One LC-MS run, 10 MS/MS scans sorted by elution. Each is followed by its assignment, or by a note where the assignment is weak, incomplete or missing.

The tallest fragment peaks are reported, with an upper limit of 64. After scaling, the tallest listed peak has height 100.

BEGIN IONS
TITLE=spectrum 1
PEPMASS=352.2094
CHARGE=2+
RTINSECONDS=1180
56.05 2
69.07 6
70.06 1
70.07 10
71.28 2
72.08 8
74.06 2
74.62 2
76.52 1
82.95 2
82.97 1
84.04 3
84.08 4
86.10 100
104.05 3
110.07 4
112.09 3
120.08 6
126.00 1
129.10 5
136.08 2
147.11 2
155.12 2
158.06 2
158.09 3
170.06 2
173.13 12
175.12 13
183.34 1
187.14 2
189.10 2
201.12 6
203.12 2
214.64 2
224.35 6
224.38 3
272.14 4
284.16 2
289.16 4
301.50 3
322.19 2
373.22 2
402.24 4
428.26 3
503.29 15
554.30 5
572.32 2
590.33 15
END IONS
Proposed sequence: LSTVAGR
Assignment confidence: likely, 70%
Not ruled out: -
Precursor neutral mass: 702.404 Da
Peak annotations: 175.12 = y1 +R, 402.24 = y4 +VAG, 503.29 = y5 +T, 590.33 = y6 +S, 201.12 = b2 +LS, 158.09 = y1-NH3, 572.32 = y6-H2O, 284.16 = b3-H2O, 173.13 = a2, 72.08 = immonium V, 74.06 = immonium T, 86.10 = immonium L/I, 112.09 = immonium R-NH3

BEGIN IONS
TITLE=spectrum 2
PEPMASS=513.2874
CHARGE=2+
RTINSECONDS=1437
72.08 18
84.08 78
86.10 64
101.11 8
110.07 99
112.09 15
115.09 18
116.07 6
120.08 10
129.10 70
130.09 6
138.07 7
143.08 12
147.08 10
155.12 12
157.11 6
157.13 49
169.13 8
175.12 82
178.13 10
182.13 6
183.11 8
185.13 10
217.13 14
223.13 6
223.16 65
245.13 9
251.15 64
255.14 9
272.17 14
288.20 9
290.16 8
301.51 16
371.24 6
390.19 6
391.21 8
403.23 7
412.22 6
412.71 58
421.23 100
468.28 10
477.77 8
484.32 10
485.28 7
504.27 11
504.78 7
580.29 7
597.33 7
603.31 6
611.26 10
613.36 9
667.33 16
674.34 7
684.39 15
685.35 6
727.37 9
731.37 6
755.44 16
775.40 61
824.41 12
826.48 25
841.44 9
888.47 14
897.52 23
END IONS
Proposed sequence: ALPFEHRR
Assignment confidence: toss-up, 55%
Not ruled out: -
Precursor neutral mass: 1024.560 Da
Peak annotations: 175.12 = y1 +R, 468.28 = y3 +HR, 597.33 = y4 +E, 841.44 = y6 +PF, 421.23 = y6²⁺, 477.77 = y7²⁺ +L, 185.13 = b2 +AL, 157.11 = y1-H2O, 580.29 = y4-NH3, 290.16 = y4-H2O²⁺, 727.37 = y5-NH3, 824.41 = y6-NH3, 412.22 = y6-H2O²⁺, 412.71 = y6-NH3²⁺, 157.13 = a2, 217.13 = int(PF-CO), 245.13 = int(PF), 667.33 = int(PFEHR), 86.10 = immonium L/I, 110.07 = immonium H, 112.09 = immonium R-NH3, 120.08 = immonium F
Probable co-eluting peptide: HLTAAELDR (2+, m/z 513.28): 251.15 = b2, 403.23 = y3, 603.31 = y5, 674.34 = y6, 775.40 = y7

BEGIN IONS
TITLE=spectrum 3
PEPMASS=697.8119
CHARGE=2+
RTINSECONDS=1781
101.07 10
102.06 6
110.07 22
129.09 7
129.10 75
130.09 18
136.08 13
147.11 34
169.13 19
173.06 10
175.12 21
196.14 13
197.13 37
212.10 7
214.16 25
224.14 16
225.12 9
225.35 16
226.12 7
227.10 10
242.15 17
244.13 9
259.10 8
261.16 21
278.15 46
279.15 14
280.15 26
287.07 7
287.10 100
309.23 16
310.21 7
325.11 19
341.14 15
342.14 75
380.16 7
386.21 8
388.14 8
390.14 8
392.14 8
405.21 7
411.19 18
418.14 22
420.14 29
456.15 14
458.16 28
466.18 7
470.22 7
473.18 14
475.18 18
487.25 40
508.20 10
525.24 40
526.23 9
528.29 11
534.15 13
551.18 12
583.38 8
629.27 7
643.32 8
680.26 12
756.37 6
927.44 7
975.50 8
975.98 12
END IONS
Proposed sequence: no peptide assigned
Precursor neutral mass: 1393.609 Da

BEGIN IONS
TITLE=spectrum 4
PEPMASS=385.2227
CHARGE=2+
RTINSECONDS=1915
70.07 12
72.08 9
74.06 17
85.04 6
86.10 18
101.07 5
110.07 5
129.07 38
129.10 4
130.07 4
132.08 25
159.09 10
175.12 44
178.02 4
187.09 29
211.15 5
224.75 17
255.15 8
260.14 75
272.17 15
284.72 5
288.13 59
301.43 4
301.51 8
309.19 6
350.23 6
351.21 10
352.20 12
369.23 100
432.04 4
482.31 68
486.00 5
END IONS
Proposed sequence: unknown
Precursor neutral mass: 768.431 Da

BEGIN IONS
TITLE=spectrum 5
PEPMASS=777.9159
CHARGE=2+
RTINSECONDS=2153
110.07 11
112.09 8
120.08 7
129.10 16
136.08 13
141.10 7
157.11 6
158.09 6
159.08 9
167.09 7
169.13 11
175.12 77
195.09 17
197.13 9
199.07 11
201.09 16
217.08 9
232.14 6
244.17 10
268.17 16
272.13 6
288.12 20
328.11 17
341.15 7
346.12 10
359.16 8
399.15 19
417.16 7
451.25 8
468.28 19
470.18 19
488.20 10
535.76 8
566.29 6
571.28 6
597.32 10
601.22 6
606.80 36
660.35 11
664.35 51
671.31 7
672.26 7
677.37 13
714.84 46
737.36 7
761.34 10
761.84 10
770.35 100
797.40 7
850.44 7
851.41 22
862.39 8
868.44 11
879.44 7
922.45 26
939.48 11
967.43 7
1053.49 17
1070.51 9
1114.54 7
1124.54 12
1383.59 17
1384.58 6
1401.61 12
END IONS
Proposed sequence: GGIPVAVVSDEERAR
Assignment confidence: likely, 65%
Not ruled out: -
Precursor neutral mass: 1553.817 Da
Peak annotations: 175.12 = y1 +R, 660.35 = y5, 862.39 = y7 +SD, 566.29 = y10²⁺ +AVV, 664.35 = y12²⁺ +PV, 157.11 = y1-H2O, 158.09 = y1-NH3, 1114.54 = y10-NH3, 112.09 = immonium R-NH3

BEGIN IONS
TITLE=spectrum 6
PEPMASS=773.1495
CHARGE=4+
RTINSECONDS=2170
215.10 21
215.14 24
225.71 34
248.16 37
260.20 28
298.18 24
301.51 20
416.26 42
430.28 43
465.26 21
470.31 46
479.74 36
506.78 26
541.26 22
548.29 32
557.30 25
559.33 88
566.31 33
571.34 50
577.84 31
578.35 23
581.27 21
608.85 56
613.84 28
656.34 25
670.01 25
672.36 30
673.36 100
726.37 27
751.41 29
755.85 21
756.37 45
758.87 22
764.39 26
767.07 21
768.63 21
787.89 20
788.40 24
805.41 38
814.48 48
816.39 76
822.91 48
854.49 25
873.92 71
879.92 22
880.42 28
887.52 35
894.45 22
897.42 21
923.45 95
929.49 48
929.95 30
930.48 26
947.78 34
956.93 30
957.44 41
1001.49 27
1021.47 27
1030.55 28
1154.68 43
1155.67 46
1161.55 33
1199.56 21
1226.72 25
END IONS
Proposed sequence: unknown
Precursor neutral mass: 3088.569 Da

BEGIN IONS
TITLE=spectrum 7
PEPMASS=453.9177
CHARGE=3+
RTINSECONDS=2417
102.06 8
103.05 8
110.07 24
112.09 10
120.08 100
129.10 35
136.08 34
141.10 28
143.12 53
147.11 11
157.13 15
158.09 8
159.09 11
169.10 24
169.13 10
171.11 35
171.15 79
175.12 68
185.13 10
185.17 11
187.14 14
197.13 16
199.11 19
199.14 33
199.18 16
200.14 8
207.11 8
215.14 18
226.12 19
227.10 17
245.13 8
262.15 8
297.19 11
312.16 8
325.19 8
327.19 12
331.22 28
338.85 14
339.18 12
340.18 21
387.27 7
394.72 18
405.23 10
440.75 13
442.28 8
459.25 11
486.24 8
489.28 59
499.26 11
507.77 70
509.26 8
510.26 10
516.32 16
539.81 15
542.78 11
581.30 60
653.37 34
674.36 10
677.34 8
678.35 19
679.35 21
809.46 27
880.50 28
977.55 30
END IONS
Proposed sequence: VVFPELTQDRR
Assignment confidence: very likely, 90%
Not ruled out: -
Formula: C60H98N18O18; Taxon: Streptomyces peucetius; Precursor neutral mass: 1358.731 Da
Peak annotations: 175.12 = y1 +R, 331.22 = y2 +R, 394.72 = y6²⁺, 459.25 = y7²⁺ +E, 507.77 = y8²⁺ +P, 338.85 = y8³⁺, 581.30 = y9²⁺ +F, 199.14 = b2 +VV, 158.09 = y1-NH3, 499.26 = y8-NH3²⁺, 171.15 = a2, 102.06 = immonium E, 112.09 = immonium R-NH3, 120.08 = immonium F
Probable co-eluting peptide: VAITPAGVHELVR (3+, m/z 454.60): 171.11 = b2, 387.27 = y3, 516.32 = y4, 653.37 = y5, 809.46 = y7, 880.50 = y8, 977.55 = y9

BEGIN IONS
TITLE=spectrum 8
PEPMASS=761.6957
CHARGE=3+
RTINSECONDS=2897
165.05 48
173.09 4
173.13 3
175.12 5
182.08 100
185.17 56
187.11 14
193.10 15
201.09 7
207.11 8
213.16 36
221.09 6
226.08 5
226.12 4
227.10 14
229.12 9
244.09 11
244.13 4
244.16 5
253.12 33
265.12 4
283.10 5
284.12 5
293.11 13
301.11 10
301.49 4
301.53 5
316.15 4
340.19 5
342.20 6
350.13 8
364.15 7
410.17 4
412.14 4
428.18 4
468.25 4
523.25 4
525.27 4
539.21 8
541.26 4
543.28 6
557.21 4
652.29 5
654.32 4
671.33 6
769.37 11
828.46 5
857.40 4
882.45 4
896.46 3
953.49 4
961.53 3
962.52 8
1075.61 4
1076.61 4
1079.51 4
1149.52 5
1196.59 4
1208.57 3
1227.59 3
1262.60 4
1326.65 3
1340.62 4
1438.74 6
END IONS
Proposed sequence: no peptide assigned
Precursor neutral mass: 2282.065 Da

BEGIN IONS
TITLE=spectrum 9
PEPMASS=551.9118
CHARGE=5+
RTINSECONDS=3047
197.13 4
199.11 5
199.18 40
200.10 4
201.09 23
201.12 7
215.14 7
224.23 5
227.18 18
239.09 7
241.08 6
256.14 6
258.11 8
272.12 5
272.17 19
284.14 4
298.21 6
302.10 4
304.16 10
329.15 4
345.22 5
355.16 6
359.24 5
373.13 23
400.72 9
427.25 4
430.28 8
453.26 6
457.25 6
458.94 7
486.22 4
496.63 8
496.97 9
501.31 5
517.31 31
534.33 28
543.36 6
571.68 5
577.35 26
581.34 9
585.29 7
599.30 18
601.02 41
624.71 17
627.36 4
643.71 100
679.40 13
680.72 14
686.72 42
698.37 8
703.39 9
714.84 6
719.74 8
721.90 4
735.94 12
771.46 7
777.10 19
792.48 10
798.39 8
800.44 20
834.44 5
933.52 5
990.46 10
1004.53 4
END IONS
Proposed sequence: LIAEGDVEGAAEILGRPHRVEGIVVR
Assignment confidence: very likely, 95%
Not ruled out: -
Formula: C120H203N37O37; Precursor neutral mass: 2754.523 Da
Peak annotations: 543.36 = y5, 581.34 = y10²⁺, 458.94 = y12³⁺ +GR, 496.63 = y13³⁺ +L, 534.33 = y14³⁺ +I, 577.35 = y15³⁺ +E, 601.02 = y16³⁺ +A, 624.71 = y17³⁺ +A, 643.71 = y18³⁺ +G, 686.72 = y19³⁺ +E, 719.74 = y20³⁺ +V, 777.10 = y22³⁺ +GD, 227.18 = b2 +LI, 298.21 = b3 +A, 427.25 = b4 +E, 599.30 = b6 +GD, 698.37 = b7 +V, 679.40 = y12-NH3²⁺, 735.94 = y13-NH3²⁺, 792.48 = y14-NH3²⁺, 199.18 = a2, 200.10 = int(GAA), 201.09 = int(AE), 258.11 = int(AEG), 272.12 = int(GDV), 302.10 = int(EGD), 329.15 = int(EGAA), 373.13 = int(AEGD), 496.97 = y13³⁺ iso1

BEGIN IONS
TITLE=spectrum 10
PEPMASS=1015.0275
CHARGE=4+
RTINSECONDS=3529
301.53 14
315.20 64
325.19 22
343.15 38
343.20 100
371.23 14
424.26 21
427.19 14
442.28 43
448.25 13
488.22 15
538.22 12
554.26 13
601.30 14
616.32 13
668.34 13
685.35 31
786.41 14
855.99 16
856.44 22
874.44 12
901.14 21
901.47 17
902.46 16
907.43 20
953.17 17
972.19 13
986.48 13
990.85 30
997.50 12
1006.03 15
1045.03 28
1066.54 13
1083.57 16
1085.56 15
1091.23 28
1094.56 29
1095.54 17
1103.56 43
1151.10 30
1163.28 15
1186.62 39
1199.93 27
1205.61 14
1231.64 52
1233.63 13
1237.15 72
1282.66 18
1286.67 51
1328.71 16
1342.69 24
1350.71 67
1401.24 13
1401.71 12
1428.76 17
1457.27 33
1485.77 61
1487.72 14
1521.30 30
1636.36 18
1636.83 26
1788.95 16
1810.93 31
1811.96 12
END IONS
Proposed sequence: no confident match
Precursor neutral mass: 4056.081 Da

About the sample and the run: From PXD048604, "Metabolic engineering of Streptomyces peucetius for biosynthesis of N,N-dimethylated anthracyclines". Species of origin: Streptomyces peucetius subsp. caesius. Digestion protease: trypsin. Acquired on Q Exactive HF with HCD.